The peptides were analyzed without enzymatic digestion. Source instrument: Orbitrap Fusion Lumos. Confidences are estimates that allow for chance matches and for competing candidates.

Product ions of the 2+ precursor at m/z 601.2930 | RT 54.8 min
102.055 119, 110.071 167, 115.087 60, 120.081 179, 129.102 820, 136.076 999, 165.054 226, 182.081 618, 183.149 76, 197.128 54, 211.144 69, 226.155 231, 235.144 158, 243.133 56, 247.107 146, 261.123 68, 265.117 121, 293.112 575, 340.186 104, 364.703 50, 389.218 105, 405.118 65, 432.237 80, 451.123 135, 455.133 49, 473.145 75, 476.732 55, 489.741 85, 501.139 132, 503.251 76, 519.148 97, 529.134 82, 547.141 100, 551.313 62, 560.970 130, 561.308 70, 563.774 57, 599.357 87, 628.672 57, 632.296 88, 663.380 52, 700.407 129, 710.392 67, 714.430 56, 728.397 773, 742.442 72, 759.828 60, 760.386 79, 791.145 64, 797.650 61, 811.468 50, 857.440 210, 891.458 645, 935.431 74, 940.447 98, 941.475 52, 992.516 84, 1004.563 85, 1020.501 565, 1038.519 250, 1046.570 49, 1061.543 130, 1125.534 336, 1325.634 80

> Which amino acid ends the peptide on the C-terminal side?
Tyrosine (Y)

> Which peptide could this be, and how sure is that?
YPKPIEYEY (0.99)

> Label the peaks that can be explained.
182.081 y1, 1038.519 y8, 261.123 b2, 389.218 b3, 599.357 b5, 728.397 b6, 364.703 b6²⁺, 891.458 b7, 1020.501 b8, 293.112 y2-H2O, 710.392 b6-H2O, 700.407 a6, 183.149 int(PI-CO), 211.144 int(PI), 226.155 int(PK), 243.133 int(IE), 340.186 int(PIE), 503.251 int(PIEY), 632.296 int(PIEYE), 102.055 E immonium, 136.076 Y immonium

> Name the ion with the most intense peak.
m/z 136.076 is due to Y immonium, that is, the immonium ion of tyrosine.